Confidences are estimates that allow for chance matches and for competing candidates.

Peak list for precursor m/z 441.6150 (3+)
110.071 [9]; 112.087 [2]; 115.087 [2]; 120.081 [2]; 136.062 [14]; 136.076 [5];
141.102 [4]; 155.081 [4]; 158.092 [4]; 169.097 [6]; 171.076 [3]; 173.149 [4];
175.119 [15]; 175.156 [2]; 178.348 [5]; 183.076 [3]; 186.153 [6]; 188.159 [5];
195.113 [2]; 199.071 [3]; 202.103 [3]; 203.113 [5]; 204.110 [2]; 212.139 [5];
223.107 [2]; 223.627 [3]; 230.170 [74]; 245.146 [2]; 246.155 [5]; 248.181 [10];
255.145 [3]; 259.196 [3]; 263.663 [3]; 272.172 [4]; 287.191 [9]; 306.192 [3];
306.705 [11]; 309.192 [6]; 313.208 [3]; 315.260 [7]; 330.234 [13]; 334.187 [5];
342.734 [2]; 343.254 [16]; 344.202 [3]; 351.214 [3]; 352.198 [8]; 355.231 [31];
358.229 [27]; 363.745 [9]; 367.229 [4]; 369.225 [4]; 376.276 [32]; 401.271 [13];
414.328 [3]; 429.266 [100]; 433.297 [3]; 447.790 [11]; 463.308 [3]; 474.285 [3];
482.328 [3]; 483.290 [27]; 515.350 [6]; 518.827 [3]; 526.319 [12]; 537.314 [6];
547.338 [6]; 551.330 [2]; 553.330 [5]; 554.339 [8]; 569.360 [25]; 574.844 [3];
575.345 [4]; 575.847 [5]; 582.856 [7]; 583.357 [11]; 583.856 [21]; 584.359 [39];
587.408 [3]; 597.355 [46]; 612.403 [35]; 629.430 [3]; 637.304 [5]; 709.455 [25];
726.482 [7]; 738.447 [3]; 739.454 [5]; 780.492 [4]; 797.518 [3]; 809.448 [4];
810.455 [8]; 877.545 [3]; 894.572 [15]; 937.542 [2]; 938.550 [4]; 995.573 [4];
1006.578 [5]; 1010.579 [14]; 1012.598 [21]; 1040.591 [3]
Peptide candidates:
#1 (+229.16)-GAAPAPPRK(+229.16)	near certain, 99%
Mass error: -0.3 ppm; Bonds covered: 7 of 8; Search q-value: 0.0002; Protein: Treacle protein (TCOF1, Q13428); Observed mass: 1321.823 Da
Fragment annotation:
* 112.087 = imm R-NH3
* 141.102 = int AP-CO
* 169.097 = int AP
* 195.113 = int PP
* 230.170 = intact tag
* 259.196 = a1
* 287.191 = b1
* 306.705 = y3-NH3++
* 330.234 = a2
* 351.214 = int PPR
* 355.231 = y4-NH3++
* 358.229 = b2
* 363.745 = y4++
* 376.276 = y1
* 401.271 = a3
* 429.266 = b3
* 447.790 = y6++
* 474.285 = b8++
* 515.350 = y2-NH3
* 518.827 = y8++
* 526.319 = b4
* 569.360 = a5
* 597.355 = b5
* 612.403 = y3-NH3
* 629.430 = y3
* 709.455 = y4-NH3
* 726.482 = y4
* 780.492 = y5-NH3
* 797.518 = y5
* 877.545 = y6-NH3
* 894.572 = y6

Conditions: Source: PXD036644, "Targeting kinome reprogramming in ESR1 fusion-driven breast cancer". The study covers Homo sapiens and Mus musculus. Experimental condition: material: patient-derived xenograft tumor; clinical group: ER-positive breast cancer; fraction: 04. Proteins were subjected to digestion with trypsin. Instrument: LTQ Orbitrap, HCD.